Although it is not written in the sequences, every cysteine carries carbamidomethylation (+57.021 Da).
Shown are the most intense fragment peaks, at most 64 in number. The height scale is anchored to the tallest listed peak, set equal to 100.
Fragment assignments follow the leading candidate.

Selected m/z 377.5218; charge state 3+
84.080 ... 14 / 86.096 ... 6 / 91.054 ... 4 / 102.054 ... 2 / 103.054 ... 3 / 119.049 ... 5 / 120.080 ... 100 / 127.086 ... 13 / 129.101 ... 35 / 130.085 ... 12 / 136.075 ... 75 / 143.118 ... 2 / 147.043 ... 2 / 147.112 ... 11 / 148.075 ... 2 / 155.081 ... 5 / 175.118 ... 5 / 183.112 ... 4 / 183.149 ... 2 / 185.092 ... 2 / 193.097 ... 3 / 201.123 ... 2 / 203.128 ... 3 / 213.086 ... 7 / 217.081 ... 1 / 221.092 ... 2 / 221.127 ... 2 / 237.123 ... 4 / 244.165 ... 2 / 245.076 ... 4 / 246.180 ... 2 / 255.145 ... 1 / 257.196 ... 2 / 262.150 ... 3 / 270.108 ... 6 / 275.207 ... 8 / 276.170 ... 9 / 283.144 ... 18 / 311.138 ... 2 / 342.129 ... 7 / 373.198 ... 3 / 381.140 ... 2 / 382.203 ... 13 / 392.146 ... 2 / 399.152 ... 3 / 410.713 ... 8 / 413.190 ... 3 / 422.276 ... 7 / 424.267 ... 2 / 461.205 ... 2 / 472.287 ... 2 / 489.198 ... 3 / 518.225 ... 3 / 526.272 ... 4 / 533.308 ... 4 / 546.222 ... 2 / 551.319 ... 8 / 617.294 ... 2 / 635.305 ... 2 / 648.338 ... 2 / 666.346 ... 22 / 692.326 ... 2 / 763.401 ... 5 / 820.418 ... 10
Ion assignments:
y1 +K 147.11
y2 +K 275.21
y3 +F 422.28
y4 +E 551.32
y5 +D 666.35
y6 +P 763.40
y6^2 382.20
y7 +G 820.42
y7^2 410.71
b2 +FY 311.14
y1-H2O 129.10
y1-NH3 130.09
y2-H2O 257.20
y3-NH3^2 203.13
y4-H2O 533.31
y5-H2O 648.34
y6-H2O^2 373.20
a2 283.14
internal GP-CO 127.09
internal GP 155.08
internal PD-CO 185.09
internal YG-CO 193.10
internal PD 213.09
internal DE-CO 217.08
internal YG 221.09
internal DE 245.08
internal GPD 270.11
internal FK 276.17
internal PDE 342.13
internal DEF 392.15
internal GPDE 399.15
internal PDEF 489.20
internal PDEFK 617.29
imm K-NH3 84.08
imm E 102.05
imm F 120.08
imm Y 136.08
First choice: FYGPDEFKK (0.99)
Calculated monoisotopic mass: 1129.5444 Da; Precursor mass error: -0.7 ppm; Bond coverage: 7 of 8; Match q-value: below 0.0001; Source protein: Large ribosomal subunit protein uL10c (KIW84_040229, A0A9D4X4R9); Taxon: Pisum sativum; Order not fixed by the main ion series: F1-Y2

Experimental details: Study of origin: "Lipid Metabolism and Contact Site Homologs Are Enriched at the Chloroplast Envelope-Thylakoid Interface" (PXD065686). The sample comes from Lathyrus oleraceus. Sample details: material: chloroplast membrane fraction; extract: sucrose gradient membrane fraction, in-gel tryptic digest. Proteins were cut into peptides with trypsin. Instrument for these spectra: Orbitrap Eclipse.